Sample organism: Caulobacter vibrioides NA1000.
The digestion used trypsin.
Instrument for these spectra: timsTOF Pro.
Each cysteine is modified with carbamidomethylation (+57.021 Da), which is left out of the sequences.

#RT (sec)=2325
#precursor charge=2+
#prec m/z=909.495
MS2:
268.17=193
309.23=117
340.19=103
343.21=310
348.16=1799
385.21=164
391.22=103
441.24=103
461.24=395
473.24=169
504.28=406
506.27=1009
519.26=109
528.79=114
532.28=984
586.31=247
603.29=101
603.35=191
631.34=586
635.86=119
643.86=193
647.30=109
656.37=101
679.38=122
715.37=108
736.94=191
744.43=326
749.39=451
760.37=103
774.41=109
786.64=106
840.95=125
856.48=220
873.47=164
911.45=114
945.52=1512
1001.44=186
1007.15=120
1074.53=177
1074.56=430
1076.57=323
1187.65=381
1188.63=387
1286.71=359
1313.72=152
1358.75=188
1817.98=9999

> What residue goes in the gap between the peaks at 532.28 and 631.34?
That is a gap of 99.06, so it matches valine (V) (residue mass 99.07).

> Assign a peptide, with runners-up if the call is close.
FAELAVLEPVKDYPAR
Probability correct: 0.99

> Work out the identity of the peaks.
y3 at 343.21, y4 at 506.27, y6 at 749.39, y8 at 945.52, y9 at 1074.56, y10 at 1187.65, y11 at 1286.71, y11++ at 643.86, y12++ at 679.38, b3 at 348.16, b4 at 461.24, b5 at 532.28, b6 at 631.34, b7 at 744.43, b8 at 873.47, y5-H2O at 603.29, a5 at 504.28, a6 at 603.35, precursor at 1817.98, int. LEP at 340.19, int. AELA at 385.21

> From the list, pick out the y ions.
y3, y4, y6, y8, y9, y10, y11 and y12.

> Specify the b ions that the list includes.
b3, b4, b5, b6, b7 and b8.

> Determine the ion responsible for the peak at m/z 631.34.
For m/z 631.34, the assignment is b6: the first 6 residues (FAELAV), charge 1+.

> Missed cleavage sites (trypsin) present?
The count is 1, after K11.